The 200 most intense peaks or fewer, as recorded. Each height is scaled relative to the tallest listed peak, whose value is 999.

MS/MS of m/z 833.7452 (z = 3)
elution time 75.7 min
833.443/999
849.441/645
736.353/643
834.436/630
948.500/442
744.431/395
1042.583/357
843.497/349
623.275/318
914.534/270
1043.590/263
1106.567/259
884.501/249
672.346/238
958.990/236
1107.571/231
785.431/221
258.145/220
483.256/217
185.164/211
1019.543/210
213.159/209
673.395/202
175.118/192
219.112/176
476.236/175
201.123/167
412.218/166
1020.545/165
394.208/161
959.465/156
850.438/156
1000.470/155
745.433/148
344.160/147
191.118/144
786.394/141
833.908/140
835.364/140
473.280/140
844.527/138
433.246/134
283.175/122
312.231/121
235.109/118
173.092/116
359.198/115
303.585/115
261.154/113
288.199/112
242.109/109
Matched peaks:
y4	476.236
y5	623.275
y6	736.353
y7	849.441
y8	948.500
y9	1019.543
y10	1106.567
b3	258.145
b4	359.198
y10-CH4SO	1042.583
b5-H2O	412.218
b6-H2O	483.256
internal VLIM(ox)	473.280
y7 isotope	850.438
y9 isotope	1020.545
y10-CH4SO isotope	1043.590
y10 isotope	1107.571
Best hit: GTVTAANSSFLTDGASAVLIM(ox)AEEK - 90%
Modified residues: oxidation on M21
Calculated monoisotopic mass: 2498.2210 Da
Explained intensity: 39%
Backbone bonds with an ion: 9 of 24
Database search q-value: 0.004
Protein: Trifunctional enzyme subunit beta, mitochondrial (HADHB, O46629)
Residues: 302-326
Measured neutral mass: 2498.214 Da
Order not fixed by the main ion series: G1-V3, A5-A15, A22-K25

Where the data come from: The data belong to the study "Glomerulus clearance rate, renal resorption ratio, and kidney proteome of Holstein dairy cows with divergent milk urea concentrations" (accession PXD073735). The sample was obtained from Bos taurus. Conditions of this sample: strain: German Holstein; material: kidney cortex and medulla; medium: total mixed ration, 15% crude protein. enzyme=trypsin. MS/MS acquired on Q Exactive HF.